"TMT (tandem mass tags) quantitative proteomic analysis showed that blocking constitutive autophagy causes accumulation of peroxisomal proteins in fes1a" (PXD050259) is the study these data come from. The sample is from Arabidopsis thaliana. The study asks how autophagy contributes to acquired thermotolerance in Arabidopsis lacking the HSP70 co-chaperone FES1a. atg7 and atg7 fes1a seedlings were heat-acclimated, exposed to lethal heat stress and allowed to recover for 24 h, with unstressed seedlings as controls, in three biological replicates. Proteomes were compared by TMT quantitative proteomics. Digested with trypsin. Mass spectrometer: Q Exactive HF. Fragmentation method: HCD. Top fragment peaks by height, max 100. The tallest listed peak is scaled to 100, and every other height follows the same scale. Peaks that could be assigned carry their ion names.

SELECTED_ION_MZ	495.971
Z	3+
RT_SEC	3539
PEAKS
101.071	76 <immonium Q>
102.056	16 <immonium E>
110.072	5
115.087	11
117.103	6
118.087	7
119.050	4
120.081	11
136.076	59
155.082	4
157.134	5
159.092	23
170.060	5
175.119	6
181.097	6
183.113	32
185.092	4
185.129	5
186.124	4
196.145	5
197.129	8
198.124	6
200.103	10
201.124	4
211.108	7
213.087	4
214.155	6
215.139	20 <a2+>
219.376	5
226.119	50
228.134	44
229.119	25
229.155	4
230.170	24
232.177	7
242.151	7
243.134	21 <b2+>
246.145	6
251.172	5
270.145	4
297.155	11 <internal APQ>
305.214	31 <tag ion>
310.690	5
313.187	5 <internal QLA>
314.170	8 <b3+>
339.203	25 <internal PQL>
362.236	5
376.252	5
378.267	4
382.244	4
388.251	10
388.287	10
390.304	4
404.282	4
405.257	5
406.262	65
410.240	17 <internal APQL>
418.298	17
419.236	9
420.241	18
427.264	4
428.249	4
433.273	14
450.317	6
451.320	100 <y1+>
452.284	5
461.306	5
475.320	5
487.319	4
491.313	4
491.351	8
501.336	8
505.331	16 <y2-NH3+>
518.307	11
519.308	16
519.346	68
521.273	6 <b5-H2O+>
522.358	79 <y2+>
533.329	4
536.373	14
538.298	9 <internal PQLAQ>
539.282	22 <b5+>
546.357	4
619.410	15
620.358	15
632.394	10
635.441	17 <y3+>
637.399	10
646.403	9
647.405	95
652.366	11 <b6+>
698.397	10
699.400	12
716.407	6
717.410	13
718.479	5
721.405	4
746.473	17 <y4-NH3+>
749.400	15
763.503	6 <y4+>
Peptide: LEAPQLAQIAK[TMTpro]
Conf.: 99%
Molecular formula: C61[13C]7H117N15[15N]2O19; Share of listed intensity explained: 34%; Bond coverage: 8 of 10; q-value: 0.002; Protein: ATP synthase subunit delta, chloroplastic (ATPD, Q9SSS9); Precursor neutral mass: 1484.891 Da